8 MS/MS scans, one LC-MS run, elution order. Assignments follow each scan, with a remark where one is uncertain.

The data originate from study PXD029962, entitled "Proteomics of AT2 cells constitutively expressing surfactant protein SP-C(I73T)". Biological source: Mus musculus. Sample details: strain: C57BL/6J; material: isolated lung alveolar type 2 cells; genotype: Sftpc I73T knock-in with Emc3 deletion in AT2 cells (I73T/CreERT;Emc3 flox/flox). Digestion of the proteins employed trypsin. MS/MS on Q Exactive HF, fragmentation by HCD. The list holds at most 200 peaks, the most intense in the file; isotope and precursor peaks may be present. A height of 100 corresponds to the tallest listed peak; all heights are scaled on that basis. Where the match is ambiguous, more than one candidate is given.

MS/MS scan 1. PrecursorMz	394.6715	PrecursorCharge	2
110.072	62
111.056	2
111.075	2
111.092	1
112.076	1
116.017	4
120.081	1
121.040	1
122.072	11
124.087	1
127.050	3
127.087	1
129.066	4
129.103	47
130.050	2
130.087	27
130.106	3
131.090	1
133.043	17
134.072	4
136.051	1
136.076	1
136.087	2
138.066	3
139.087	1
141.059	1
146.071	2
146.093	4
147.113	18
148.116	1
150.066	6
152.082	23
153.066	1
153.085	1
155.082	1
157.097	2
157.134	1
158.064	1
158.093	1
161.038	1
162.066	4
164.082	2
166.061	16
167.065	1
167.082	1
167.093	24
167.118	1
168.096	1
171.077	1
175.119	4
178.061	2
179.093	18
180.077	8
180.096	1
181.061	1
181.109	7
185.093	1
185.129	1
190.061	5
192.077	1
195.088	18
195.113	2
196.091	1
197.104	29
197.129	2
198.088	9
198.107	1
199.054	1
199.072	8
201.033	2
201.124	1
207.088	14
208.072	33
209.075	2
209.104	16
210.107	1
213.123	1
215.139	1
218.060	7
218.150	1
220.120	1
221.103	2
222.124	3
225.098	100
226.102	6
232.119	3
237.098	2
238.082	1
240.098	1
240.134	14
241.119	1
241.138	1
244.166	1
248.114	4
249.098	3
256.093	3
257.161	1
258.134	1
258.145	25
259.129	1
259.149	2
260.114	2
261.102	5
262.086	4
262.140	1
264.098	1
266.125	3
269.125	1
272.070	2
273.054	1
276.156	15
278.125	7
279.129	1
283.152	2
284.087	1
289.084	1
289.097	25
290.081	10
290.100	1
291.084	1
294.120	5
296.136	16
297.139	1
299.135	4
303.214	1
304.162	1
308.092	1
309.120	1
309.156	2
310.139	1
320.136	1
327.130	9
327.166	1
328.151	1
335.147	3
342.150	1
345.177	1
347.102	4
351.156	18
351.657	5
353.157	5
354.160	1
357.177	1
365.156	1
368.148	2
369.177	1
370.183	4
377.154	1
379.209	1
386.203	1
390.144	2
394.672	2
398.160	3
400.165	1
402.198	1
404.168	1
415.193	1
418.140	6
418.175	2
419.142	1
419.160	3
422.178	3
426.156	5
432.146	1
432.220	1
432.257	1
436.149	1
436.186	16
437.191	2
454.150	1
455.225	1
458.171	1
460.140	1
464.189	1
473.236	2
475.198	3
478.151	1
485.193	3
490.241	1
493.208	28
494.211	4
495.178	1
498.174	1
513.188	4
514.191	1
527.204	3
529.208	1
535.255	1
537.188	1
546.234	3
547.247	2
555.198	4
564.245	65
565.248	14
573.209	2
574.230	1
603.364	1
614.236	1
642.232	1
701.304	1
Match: SHAGC[+57.0215]EK
Certainty: very strong
Precursor error: +0.2 ppm; Bonds covered: 6 of 6; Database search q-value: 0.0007
Peaks accounted for:
* 147.113 = y1
* 276.156 = y2
* 436.186 = y3
* 493.208 = y4
* 564.245 = y5
* 701.304 = y6
* 351.156 = y6++
* 225.098 = b2
* 296.136 = b3
* 353.157 = b4
* 513.188 = b5
* 642.232 = b6
* 129.103 = y1-H2O
* 130.087 = y1-NH3
* 258.145 = y2-H2O
* 259.129 = y2-NH3
* 418.175 = y3-H2O
* 419.160 = y3-NH3
* 475.198 = y4-H2O
* 546.234 = y5-H2O
* 342.150 = y6-H2O++
* 207.088 = b2-H2O
* 278.125 = b3-H2O
* 335.147 = b4-H2O
* 495.178 = b5-H2O
* 197.104 = a2
* 485.193 = a5
* 614.236 = a6
* 394.672 = p++
* 129.066 = AG internal
* 181.109 = HA-CO internal
* 209.104 = HA internal
* 218.060 = GC[+57.0215] internal
* 262.086 = C[+57.0215]E-CO internal
* 266.125 = HAG internal
* 272.070 = C[+57.0215]E-H2O internal
* 289.097 = AGC[+57.0215] internal
* 290.081 = C[+57.0215]E internal
* 347.102 = GC[+57.0215]E internal
* 418.140 = AGC[+57.0215]E internal
* 426.156 = HAGC[+57.0215] internal
* 110.072 = imm. H
* 133.043 = imm. C(cam)
* 111.075 = imm. H M+1
* 130.106 = y1-H2O M+1
* 131.090 = y1-NH3 M+1
* 148.116 = y1 M+1
* 198.107 = a2 M+1
* 210.107 = HA internal M+1
* 226.102 = b2 M+1
* 259.149 = y2-H2O M+1
* 279.129 = b3-H2O M+1
* 290.100 = AGC[+57.0215] internal M+1
* 291.084 = C[+57.0215]E internal M+1
* 297.139 = b3 M+1
* 351.657 = y6++ M+1
* 354.160 = b4 M+1
* 419.142 = AGC[+57.0215]E internal M+1
* 437.191 = y3 M+1
* 494.211 = y4 M+1
* 514.191 = b5 M+1
* 565.248 = y5 M+1

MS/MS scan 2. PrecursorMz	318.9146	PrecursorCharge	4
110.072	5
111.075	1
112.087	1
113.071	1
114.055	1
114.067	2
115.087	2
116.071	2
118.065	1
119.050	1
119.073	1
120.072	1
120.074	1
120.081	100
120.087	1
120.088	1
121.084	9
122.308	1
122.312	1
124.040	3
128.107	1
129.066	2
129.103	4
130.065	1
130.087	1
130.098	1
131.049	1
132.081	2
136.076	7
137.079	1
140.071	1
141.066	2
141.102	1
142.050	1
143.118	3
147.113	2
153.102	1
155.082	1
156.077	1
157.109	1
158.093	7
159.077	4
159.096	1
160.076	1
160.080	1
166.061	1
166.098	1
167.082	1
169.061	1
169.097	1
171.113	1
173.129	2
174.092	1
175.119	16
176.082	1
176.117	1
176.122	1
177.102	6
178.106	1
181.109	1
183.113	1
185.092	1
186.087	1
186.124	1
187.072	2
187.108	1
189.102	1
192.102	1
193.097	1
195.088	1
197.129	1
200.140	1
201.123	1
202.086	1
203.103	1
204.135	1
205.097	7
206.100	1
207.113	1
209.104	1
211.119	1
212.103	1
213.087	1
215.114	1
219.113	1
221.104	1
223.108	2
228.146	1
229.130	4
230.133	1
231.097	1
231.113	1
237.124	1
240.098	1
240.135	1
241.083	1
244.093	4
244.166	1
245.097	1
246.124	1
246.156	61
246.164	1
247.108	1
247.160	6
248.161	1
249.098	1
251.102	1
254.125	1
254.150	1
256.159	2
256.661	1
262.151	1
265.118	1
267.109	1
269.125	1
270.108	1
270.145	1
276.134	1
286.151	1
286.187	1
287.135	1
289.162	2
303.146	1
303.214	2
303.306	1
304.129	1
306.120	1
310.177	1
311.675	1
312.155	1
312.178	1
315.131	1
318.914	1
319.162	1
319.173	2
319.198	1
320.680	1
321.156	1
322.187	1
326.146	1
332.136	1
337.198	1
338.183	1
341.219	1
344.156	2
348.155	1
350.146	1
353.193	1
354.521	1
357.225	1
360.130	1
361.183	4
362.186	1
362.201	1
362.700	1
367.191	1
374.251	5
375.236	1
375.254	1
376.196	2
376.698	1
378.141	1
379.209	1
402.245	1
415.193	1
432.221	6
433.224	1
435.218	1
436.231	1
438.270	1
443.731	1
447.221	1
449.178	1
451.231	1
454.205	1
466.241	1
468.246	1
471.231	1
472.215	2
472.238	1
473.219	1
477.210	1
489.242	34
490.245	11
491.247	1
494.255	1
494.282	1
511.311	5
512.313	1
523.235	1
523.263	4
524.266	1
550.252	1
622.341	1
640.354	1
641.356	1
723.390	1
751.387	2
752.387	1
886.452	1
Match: DAVTYT[-18.0106]EHAKR
Certainty: moderate
Close rivals: DAVT[-18.0106]YTEHAKR [very weak]
Peaks accounted for under the best match:
* 175.119 = y1
* 303.214 = y2
* 374.251 = y3
* 511.311 = y4
* 256.159 = y4++
* 640.354 = y5
* 320.680 = y5++
* 723.390 = y6
* 362.201 = y6++
* 886.452 = y7
* 443.731 = y7++
* 494.255 = y8++
* 187.072 = b2
* 550.252 = b5
* 157.109 = y1-H2O
* 158.093 = y1-NH3
* 286.187 = y2-NH3
* 357.225 = y3-NH3
* 494.282 = y4-NH3
* 622.341 = y5-H2O
* 311.675 = y5-H2O++
* 353.193 = y6-H2O++
* 435.218 = y7-NH3++
* 169.061 = b2-H2O
* 159.077 = a2
* 318.914 = p++++
* 110.072 = imm. H
* 112.087 = imm. R-NH3
* 136.076 = imm. Y
* 111.075 = imm. H M+1
* 137.079 = imm. Y M+1
* 159.096 = y1-NH3 M+1
* 160.080 = a2 M+1
* 176.122 = y1 M+1
* 256.661 = y4++ M+1
* 312.178 = y5-H2O++ M+1
* 319.162 = p++++ M+1
* 362.700 = y6++ M+1
* 375.254 = y3 M+1
* 512.313 = y4 M+1
* 641.356 = y5 M+1

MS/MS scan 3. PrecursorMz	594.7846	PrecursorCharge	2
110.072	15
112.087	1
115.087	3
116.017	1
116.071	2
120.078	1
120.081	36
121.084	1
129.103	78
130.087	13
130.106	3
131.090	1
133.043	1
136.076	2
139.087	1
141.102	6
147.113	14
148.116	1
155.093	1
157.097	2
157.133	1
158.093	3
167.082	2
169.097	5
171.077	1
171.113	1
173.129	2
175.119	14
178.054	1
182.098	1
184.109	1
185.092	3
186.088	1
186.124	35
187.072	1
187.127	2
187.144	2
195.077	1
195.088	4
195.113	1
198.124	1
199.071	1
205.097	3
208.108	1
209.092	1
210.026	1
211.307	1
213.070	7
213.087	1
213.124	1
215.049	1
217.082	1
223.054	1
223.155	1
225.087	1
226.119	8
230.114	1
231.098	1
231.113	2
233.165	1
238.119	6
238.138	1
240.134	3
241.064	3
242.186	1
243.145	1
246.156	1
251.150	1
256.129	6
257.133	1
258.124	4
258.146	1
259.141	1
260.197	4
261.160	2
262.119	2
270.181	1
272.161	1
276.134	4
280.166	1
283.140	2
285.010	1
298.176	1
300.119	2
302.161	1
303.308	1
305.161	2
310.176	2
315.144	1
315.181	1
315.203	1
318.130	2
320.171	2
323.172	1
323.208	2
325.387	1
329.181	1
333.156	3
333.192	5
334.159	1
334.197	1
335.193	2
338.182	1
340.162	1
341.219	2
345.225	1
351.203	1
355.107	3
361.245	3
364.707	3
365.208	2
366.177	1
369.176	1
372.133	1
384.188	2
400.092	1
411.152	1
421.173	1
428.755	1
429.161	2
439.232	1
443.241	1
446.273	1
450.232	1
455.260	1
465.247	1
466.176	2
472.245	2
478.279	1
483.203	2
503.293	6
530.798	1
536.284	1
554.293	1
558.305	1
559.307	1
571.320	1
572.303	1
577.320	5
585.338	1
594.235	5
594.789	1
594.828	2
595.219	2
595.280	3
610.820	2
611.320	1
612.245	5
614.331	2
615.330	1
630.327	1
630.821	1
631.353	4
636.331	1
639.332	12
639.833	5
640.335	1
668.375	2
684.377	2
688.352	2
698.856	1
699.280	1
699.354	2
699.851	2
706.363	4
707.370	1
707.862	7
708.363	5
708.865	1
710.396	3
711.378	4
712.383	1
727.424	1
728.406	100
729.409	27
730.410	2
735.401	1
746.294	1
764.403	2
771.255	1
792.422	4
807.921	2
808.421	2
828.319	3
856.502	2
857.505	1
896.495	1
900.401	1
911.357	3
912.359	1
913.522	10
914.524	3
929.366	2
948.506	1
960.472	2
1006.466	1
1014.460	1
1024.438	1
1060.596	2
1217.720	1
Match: C[+39.9949]PNKESETIK
Certainty: weak
Peaks accounted for:
* 147.113 = y1
* 260.197 = y2
* 361.245 = y3
* 577.320 = y5
* 706.363 = y6
* 948.506 = y8
* 241.064 = b2
* 355.107 = b3
* 483.203 = b4
* 612.245 = b5
* 699.280 = b6
* 828.319 = b7
* 929.366 = b8
* 129.103 = y1-H2O
* 130.087 = y1-NH3
* 242.186 = y2-H2O
* 559.307 = y5-H2O
* 688.352 = y6-H2O
* 223.054 = b2-H2O
* 466.176 = b4-NH3
* 911.357 = b8-H2O
* 1024.438 = b9-H2O
* 116.017 = a1
* 213.070 = a2
* 130.106 = y1-H2O M+1
* 131.090 = y1-NH3 M+1
* 148.116 = y1 M+1
* 707.370 = y6 M+1
* 912.359 = b8-H2O M+1

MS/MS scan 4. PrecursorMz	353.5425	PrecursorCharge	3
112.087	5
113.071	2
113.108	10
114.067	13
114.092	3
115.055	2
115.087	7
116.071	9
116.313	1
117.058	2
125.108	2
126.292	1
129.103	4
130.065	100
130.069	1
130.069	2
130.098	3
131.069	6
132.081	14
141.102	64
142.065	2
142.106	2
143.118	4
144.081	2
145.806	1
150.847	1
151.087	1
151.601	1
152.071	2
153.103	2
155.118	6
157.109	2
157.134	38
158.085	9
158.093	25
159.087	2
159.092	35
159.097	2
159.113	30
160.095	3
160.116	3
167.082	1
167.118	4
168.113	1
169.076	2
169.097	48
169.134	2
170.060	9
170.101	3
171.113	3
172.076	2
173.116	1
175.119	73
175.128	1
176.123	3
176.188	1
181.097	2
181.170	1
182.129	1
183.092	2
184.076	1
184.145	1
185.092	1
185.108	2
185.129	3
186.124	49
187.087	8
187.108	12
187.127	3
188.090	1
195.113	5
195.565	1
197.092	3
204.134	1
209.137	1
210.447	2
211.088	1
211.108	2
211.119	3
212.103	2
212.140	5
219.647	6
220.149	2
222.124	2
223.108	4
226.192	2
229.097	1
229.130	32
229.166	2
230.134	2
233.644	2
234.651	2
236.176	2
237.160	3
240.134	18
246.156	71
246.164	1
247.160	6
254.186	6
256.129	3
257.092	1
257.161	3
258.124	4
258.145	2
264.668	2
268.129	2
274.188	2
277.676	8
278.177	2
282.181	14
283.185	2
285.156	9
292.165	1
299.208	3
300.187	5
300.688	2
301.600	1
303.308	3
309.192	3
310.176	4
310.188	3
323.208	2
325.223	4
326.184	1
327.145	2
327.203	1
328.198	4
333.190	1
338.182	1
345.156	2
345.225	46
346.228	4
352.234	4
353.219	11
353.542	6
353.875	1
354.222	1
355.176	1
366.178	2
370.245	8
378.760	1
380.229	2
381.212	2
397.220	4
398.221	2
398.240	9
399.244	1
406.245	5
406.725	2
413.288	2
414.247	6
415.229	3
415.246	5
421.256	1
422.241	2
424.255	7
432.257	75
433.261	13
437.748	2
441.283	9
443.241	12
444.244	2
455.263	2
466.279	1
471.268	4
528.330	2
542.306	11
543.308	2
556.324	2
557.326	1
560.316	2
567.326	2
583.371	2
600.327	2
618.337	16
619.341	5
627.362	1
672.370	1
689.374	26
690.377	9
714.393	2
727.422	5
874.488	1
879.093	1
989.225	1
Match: ALK[+57.0215]AWSVAR
Certainty: strong
Precursor error: +2.3 ppm; Bonds covered: 7 of 8; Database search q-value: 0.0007
Peaks accounted for:
* 175.119 = y1
* 246.156 = y2
* 345.225 = y3
* 173.116 = y3++
* 432.257 = y4
* 618.337 = y5
* 689.374 = y6
* 874.488 = y7
* 437.748 = y7++
* 185.129 = b2
* 370.245 = b3
* 441.283 = b4
* 627.362 = b5
* 714.393 = b6
* 157.109 = y1-H2O
* 158.093 = y1-NH3
* 229.130 = y2-NH3
* 328.198 = y3-NH3
* 414.247 = y4-H2O
* 415.229 = y4-NH3
* 600.327 = y5-H2O
* 167.118 = b2-H2O
* 424.255 = b4-NH3
* 212.140 = b4-H2O++
* 157.134 = a2
* 413.288 = a4
* 353.542 = p+++
* 143.118 = VA-CO internal
* 159.113 = SV-CO internal
* 169.097 = SV-H2O internal
* 171.113 = VA internal
* 187.108 = SV internal
* 229.166 = K[+57.0215]A-CO internal
* 240.134 = SVA-H2O internal
* 257.161 = K[+57.0215]A internal
* 258.124 = AW internal
* 258.145 = SVA internal
* 299.208 = LK[+57.0215] internal
* 327.145 = AWS-H2O internal
* 345.156 = AWS internal
* 443.241 = K[+57.0215]AW internal
* 556.324 = LK[+57.0215]AW internal
* 112.087 = imm. R-NH3
* 159.092 = imm. W
* 159.097 = y1-NH3 M+1
* 160.095 = imm. W M+1
* 160.116 = SV-CO internal M+1
* 170.101 = SV-H2O internal M+1
* 176.123 = y1 M+1
* 230.134 = y2-NH3 M+1
* 247.160 = y2 M+1
* 346.228 = y3 M+1
* 353.875 = p+++ M+1
* 433.261 = y4 M+1
* 444.244 = K[+57.0215]AW internal M+1
* 557.326 = LK[+57.0215]AW internal M+1
* 619.341 = y5 M+1
* 690.377 = y6 M+1

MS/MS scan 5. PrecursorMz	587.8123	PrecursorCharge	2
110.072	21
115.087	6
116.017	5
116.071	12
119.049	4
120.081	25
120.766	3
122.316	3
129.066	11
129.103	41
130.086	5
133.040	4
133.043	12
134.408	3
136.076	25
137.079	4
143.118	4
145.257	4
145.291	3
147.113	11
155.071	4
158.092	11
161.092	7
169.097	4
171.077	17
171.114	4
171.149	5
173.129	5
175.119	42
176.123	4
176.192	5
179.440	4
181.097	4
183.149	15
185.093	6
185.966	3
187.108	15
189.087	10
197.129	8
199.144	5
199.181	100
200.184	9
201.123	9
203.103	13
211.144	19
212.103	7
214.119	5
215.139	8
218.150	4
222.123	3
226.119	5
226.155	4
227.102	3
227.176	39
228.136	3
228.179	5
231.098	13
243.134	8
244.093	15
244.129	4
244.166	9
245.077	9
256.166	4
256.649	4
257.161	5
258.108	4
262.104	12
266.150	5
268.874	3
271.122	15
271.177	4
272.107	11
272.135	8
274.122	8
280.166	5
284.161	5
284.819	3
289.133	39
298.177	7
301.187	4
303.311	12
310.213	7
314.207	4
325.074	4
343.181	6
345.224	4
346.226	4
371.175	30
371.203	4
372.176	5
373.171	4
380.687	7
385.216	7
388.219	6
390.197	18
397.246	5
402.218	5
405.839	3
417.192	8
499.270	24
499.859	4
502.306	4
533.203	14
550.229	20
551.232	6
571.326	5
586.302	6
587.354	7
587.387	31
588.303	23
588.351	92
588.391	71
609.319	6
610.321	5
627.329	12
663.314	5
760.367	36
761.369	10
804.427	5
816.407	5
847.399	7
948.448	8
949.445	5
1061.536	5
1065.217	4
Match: ILTSPLC[+57.0215]KQD
Certainty: very strong
Precursor error: +3.1 ppm; Bonds covered: 8 of 9; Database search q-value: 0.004
Peaks accounted for:
* 262.104 = y2
* 390.197 = y3
* 550.229 = y4
* 663.314 = y5
* 760.367 = y6
* 380.687 = y6++
* 847.399 = y7
* 948.448 = y8
* 1061.536 = y9
* 227.176 = b2
* 244.093 = y2-H2O
* 245.077 = y2-NH3
* 373.171 = y3-NH3
* 533.203 = y4-NH3
* 310.213 = b3-H2O
* 397.246 = b4-H2O
* 199.181 = a2
* 280.166 = SPL-H2O internal
* 298.177 = SPL internal
* 371.175 = PLC[+57.0215] internal
* 402.218 = LC[+57.0215]K internal
* 417.192 = C[+57.0215]KQ internal
* 499.270 = PLC[+57.0215]K internal
* 627.329 = PLC[+57.0215]KQ internal
* 133.043 = imm. C(cam)
* 200.184 = a2 M+1
* 228.179 = b2 M+1
* 372.176 = PLC[+57.0215] internal M+1
* 551.232 = y4 M+1
* 761.369 = y6 M+1
* 949.445 = y8 M+1

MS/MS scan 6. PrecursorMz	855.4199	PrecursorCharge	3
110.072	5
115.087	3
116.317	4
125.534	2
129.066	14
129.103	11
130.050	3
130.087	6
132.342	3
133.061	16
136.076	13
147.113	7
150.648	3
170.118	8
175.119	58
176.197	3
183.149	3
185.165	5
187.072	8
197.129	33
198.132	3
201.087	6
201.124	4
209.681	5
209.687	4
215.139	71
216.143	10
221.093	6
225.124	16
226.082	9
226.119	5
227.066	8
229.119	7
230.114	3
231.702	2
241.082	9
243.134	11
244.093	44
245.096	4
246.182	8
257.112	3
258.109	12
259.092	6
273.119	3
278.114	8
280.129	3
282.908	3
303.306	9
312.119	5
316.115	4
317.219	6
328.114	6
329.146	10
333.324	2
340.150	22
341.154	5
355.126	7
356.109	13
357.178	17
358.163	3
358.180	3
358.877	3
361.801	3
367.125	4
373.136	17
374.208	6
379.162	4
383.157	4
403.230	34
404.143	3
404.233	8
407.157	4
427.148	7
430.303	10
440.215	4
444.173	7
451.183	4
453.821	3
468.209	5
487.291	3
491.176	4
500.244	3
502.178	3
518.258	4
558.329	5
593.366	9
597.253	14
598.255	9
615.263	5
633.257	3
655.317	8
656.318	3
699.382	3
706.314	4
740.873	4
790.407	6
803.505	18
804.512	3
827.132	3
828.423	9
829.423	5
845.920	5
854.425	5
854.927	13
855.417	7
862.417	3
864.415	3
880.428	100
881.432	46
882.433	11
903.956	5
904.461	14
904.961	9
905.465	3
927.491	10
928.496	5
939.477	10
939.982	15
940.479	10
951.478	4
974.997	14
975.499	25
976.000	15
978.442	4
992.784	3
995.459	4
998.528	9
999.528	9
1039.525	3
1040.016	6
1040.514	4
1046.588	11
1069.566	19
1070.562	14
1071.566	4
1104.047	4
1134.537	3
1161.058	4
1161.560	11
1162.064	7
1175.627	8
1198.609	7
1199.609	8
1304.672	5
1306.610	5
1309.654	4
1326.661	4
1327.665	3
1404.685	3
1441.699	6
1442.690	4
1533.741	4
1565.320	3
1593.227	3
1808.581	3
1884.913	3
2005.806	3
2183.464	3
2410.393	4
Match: EIDQEAAVEVSQ[+0.9840]LRDPQHDLDR
Certainty: strong
Precursor error: +8.9 ppm; Bonds covered: 14 of 21; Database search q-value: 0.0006
Peaks accounted for:
* 175.119 = y1
* 403.230 = y3
* 518.258 = y4
* 655.317 = y5
* 880.428 = y7
* 995.459 = y8
* 740.873 = y12++
* 790.407 = y13++
* 904.461 = y15++
* 939.982 = y16++
* 975.499 = y17++
* 1040.016 = y18++
* 1104.047 = y19++
* 1161.560 = y20++
* 243.134 = b2
* 358.163 = b3
* 615.263 = b5
* 273.119 = y2-NH3
* 500.244 = y4-H2O
* 862.417 = y7-H2O
* 978.442 = y8-NH3
* 1134.537 = y9-NH3
* 845.920 = y14-H2O++
* 225.124 = b2-H2O
* 340.150 = b3-H2O
* 468.209 = b4-H2O
* 597.253 = b5-H2O
* 215.139 = a2
* 855.417 = p+++
* 201.087 = EA internal
* 201.124 = ID-CO internal
* 226.119 = PQ internal
* 229.119 = ID internal
* 230.114 = QE-CO internal
* 244.093 = DQ internal
* 258.109 = QE internal
* 329.146 = QEA internal
* 355.126 = DQE-H2O internal
* 357.178 = IDQ internal
* 373.136 = DQE internal
* 444.173 = DQEA internal
* 110.072 = imm. H
* 216.143 = a2 M+1
* 245.096 = DQ internal M+1
* 341.154 = b3-H2O M+1
* 358.180 = IDQ internal M+1
* 404.233 = y3 M+1
* 598.255 = b5-H2O M+1
* 656.318 = y5 M+1
* 881.432 = y7 M+1
* 882.433 = y7 M+2
* 904.961 = y15++ M+1
* 905.465 = y15++ M+2
* 940.479 = y16++ M+1
* 976.000 = y17++ M+1
* 1040.514 = y18++ M+1
* 1162.064 = y20++ M+1

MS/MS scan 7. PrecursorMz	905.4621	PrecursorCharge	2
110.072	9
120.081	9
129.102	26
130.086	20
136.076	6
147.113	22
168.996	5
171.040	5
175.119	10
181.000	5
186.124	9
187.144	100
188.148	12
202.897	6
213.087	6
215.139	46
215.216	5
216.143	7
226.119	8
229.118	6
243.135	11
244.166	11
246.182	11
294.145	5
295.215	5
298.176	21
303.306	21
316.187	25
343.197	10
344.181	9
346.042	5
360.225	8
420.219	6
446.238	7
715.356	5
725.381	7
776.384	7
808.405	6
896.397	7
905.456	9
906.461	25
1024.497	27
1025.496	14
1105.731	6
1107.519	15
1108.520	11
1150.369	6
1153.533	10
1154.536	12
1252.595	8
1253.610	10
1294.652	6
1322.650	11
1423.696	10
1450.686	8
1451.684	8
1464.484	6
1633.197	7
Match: TITLEVEPSDTIENVK with a sodium ion in place of a proton (+21.982 Da); the site is not settled
Certainty: strong
Peaks accounted for:
* 147.113 = y1
* 246.182 = y2
* 360.225 = y3
* 725.381 = y6
* 1024.497 = y9
* 1153.533 = y10
* 1252.595 = y11
* 215.139 = b2
* 316.187 = b3
* 1450.686 = b13
* 129.102 = y1-H2O
* 130.086 = y1-NH3
* 343.197 = y3-NH3
* 298.176 = b3-H2O
* 187.144 = a2
* 905.456 = p++
* 229.118 = EV internal
* 243.135 = LE internal
* 344.181 = TLE internal
* 188.148 = a2 M+1
* 216.143 = b2 M+1
* 1025.496 = y9 M+1
* 1154.536 = y10 M+1
* 1451.684 = b13 M+1

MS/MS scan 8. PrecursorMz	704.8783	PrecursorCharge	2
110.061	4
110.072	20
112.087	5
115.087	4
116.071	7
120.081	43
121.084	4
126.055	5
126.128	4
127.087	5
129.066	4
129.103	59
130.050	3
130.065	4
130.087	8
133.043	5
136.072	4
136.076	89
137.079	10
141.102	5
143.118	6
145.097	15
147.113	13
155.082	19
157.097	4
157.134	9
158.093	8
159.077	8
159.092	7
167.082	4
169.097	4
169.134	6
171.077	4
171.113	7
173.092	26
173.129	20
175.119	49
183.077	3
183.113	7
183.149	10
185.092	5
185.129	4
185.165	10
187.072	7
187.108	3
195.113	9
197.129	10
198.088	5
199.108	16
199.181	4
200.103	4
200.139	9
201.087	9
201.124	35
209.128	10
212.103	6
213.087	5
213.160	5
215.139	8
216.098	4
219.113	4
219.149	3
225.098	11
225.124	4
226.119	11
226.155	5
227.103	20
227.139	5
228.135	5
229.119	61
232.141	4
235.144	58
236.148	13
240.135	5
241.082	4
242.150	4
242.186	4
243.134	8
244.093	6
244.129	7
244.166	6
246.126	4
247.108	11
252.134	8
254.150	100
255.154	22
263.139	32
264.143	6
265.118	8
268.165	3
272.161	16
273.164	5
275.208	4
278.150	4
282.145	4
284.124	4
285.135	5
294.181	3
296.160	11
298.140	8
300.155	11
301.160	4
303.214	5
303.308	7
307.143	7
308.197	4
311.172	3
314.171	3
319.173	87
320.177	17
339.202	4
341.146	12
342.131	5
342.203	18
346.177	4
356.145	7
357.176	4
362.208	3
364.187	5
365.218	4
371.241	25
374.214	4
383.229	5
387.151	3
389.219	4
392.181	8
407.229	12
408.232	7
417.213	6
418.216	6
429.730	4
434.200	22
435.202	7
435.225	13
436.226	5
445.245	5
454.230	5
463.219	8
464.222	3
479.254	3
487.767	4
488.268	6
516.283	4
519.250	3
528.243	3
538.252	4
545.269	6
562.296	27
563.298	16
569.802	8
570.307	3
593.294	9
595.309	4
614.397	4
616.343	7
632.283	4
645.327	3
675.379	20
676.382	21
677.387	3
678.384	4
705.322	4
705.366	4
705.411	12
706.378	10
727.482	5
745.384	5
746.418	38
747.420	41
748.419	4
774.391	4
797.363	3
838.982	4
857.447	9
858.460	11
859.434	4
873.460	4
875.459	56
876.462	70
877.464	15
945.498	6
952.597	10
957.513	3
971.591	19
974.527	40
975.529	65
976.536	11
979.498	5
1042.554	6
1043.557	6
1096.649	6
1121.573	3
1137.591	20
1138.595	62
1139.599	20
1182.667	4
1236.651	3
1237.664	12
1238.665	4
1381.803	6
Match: ATVYVEAIKDSGR
Certainty: very strong
Precursor error: +4.4 ppm; Bonds covered: 11 of 12; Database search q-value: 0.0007
Peaks accounted for:
* 175.119 = y1
* 232.141 = y2
* 319.173 = y3
* 434.200 = y4
* 562.296 = y5
* 675.379 = y6
* 746.418 = y7
* 875.459 = y8
* 974.527 = y9
* 487.767 = y9++
* 1137.591 = y10
* 1236.651 = y11
* 173.092 = b2
* 272.161 = b3
* 435.225 = b4
* 158.093 = y1-NH3
* 301.160 = y3-H2O
* 545.269 = y5-NH3
* 857.447 = y8-H2O
* 479.254 = y9-NH3++
* 155.082 = b2-H2O
* 254.150 = b3-H2O
* 417.213 = b4-H2O
* 516.283 = b5-H2O
* 645.327 = b6-H2O
* 145.097 = a2
* 244.166 = a3
* 407.229 = a4
* 282.145 = VEA-H2O internal
* 296.160 = EAI-H2O internal
* 300.155 = VEA internal
* 314.171 = EAI internal
* 346.177 = TVY-H2O internal
* 362.208 = VYV internal
* 364.187 = TVY internal
* 392.181 = YVE internal
* 463.219 = YVEA internal
* 112.087 = imm. R-NH3
* 136.076 = imm. Y
* 137.079 = imm. Y M+1
* 255.154 = b3-H2O M+1
* 273.164 = b3 M+1
* 320.177 = y3 M+1
* 435.202 = y4 M+1
* 436.226 = b4 M+1
* 464.222 = YVEA internal M+1
* 563.298 = y5 M+1